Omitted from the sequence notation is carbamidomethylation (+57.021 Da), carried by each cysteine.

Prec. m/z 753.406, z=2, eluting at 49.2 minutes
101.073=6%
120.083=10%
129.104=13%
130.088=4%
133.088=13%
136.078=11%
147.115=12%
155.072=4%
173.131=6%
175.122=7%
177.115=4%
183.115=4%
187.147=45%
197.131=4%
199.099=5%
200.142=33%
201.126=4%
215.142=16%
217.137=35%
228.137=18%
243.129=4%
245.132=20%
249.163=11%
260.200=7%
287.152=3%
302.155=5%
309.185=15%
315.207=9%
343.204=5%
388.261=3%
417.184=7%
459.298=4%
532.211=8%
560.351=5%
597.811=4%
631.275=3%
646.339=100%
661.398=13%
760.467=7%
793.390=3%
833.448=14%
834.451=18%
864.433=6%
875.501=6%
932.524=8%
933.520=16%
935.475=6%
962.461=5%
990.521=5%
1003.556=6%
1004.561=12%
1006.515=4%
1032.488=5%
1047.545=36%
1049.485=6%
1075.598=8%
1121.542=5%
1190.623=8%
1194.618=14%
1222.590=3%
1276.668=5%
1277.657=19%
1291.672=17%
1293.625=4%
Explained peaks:
| m/z | ion |
|---|---|
| 147.115 | y1 |
| 260.200 | y2 |
| 388.261 | y3 |
| 459.298 | y4 |
| 560.351 | y5 |
| 661.398 | y6 |
| 760.467 | y7 |
| 875.501 | y8 |
| 990.521 | y9 |
| 1047.545 | y10 |
| 1194.618 | y11 |
| 597.811 | y11^2+ |
| 1291.672 | y12 |
| 646.339 | y12^2+ |
| 215.142 | b2 |
| 129.104 | y1-H2O |
| 130.088 | y1-NH3 |
| 197.131 | b2-H2O |
| 187.147 | a2 |
| 173.131 | internal VT-CO |
| 183.115 | internal VT-H2O |
| 201.126 | internal VT |
| 217.137 | internal PF-CO |
| 245.132 | internal PF |
| 302.155 | internal PFG |
| 417.184 | internal PFGD |
| 532.211 | internal PFGDD |
| 101.073 | imm Q |
| 120.083 | imm F |
Best hit: TIPFGDDVTTAQIK, very strong, 99%
Intensity explained: 58% | Bond coverage: 12 of 13 | Order not shown by the fragments: T1-I2
Likely also present: LTATDAAAINEFDR/2 at m/z 754.38, with y1 175.122, y6 793.390, y7 864.433, y8 935.475, y9 1006.515, y10 1121.542, y11 1222.590, y12 1293.625

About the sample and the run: Sample conditions: material: bacterial cells; medium: meat simulation medium; time: exponential growth phase. The proteins were cleaved with trypsin. The measurements used Q Exactive HF-X as the mass spectrometer and HCD for fragmentation.